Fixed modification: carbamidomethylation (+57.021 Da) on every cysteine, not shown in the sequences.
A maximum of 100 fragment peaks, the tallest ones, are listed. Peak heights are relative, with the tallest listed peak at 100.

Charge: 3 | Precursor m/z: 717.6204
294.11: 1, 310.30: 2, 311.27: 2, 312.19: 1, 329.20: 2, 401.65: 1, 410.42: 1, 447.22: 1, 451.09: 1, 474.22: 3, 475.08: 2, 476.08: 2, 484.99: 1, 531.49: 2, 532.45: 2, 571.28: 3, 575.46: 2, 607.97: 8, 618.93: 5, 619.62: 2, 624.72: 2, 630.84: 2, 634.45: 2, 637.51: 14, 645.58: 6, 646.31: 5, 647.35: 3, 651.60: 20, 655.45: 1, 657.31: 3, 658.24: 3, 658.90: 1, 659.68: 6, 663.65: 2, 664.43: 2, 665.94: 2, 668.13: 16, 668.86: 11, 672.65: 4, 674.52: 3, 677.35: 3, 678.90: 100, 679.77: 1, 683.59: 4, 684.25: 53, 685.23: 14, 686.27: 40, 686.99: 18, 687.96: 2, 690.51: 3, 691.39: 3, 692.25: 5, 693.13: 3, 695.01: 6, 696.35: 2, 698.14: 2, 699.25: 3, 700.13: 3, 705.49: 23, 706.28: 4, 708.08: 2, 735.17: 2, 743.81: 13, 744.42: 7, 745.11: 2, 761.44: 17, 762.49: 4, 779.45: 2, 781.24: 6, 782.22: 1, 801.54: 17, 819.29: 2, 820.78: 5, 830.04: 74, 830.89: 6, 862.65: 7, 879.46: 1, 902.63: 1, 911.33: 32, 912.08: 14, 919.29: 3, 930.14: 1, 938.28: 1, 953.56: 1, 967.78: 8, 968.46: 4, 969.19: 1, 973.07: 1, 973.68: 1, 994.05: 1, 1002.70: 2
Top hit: unknown

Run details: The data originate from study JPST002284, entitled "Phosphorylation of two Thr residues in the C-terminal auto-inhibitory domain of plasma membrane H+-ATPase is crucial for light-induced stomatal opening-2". Sample from Arabidopsis thaliana. The protein sample was treated with trypsin for digestion. Acquisition was done on LTQ Orbitrap. Expect fragment mass errors of up to 0.5 m/z.